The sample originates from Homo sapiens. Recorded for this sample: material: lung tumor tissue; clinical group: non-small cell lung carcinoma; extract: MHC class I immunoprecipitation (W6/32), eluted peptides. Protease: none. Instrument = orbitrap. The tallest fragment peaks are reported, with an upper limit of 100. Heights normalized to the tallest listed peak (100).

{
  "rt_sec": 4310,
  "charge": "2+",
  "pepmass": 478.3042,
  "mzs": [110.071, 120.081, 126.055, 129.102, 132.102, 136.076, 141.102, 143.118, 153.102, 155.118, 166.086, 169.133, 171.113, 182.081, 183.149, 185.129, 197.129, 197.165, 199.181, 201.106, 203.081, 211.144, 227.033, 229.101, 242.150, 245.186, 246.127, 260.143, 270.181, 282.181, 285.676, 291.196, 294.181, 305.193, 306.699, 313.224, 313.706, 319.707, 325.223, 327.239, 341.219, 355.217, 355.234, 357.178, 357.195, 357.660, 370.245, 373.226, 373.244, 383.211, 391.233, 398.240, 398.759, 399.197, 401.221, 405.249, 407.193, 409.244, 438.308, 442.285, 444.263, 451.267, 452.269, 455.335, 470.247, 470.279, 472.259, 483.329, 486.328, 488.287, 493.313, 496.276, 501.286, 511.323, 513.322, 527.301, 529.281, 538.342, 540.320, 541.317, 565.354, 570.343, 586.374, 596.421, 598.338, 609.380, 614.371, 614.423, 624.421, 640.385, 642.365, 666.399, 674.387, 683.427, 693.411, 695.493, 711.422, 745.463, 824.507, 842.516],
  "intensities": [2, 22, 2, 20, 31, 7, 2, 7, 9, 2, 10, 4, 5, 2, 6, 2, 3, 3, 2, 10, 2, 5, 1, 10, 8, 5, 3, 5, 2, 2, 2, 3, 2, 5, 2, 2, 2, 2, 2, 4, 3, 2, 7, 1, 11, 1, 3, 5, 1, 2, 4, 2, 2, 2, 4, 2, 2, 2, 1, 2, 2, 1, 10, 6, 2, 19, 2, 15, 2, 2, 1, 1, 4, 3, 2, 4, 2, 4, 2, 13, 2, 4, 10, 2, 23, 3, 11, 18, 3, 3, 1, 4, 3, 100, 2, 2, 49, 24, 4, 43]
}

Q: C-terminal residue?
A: Leucine or isoleucine, i.e. L/I.

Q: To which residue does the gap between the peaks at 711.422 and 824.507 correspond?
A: A residue mass of 113.084, that of leucine or isoleucine (L/I), matches the observed gap of 113.085.

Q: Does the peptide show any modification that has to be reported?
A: Negative.

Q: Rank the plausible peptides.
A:
- IPMKLAGLL: near certain, 98%

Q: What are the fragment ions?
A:
y1 132.102
y2 245.186
y4 373.244
y5 486.328
y6 614.423
y7 745.463
y8 842.516
b2 211.144
b4 470.279
b7 711.422
b8 824.507
y4-H2O 355.234
b4-H2O 452.269
b5-H2O 565.354
b7-H2O 693.411
a2 183.149
a4 442.285
a7 683.427
internal LAG 242.150
internal KLA 313.224
internal PMK 357.195
internal KLAG 370.245
internal MKL 373.226
internal MKLA 444.263
internal PMKLA 541.317
internal PMKLAG 598.338

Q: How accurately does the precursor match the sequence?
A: Theoretical m/z = 478.3041, thus error = +0.2 ppm.

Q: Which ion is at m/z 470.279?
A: m/z 470.279 = b4; the first 4 residues (IPMK), charge 1+.